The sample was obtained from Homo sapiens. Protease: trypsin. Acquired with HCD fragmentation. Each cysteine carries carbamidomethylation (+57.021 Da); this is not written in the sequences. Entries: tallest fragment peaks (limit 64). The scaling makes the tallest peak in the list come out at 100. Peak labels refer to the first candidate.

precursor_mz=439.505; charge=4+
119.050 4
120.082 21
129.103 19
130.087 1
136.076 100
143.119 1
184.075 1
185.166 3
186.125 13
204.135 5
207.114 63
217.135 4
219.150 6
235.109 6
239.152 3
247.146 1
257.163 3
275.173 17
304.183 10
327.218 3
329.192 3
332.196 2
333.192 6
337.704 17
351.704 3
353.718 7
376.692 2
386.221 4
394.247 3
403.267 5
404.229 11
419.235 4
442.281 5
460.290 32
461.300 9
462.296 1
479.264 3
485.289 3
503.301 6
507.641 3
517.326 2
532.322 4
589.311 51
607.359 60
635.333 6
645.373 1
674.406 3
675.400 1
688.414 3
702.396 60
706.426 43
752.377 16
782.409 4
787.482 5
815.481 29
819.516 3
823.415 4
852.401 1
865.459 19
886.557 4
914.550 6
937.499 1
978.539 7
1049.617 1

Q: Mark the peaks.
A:
204.135 → y2
275.173 → y3
403.267 → y4
460.290 → y5
607.359 → y6
304.183 → y6++
706.426 → y7
353.718 → y7++
819.516 → y8
507.641 → y14+++
235.109 → b2
823.415 → b7
129.103 → y1-H2O
130.087 → y1-NH3
186.125 → y2-H2O
257.163 → y3-H2O
207.114 → a2
219.150 → int(VF-CO)
247.146 → int(VF)
327.218 → int(GIR)
333.192 → int(FGK)
404.229 → int(FGKA)
120.082 → immonium F
136.076 → immonium Y

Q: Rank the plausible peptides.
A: AYGIRFDIIVFGKAGK
Probability: 99%

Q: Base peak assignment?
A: m/z 136.076 is assigned as immonium Y, that is, the immonium ion of tyrosine.

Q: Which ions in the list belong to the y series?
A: y2, y3, y4, y5, y6, y7, y8 and y14.

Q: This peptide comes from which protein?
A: P2X purinoceptor 4 (P2RX4, Q99571), residues 314 to 329.

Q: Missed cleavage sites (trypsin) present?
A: Uncut after R5 and K13; total 2.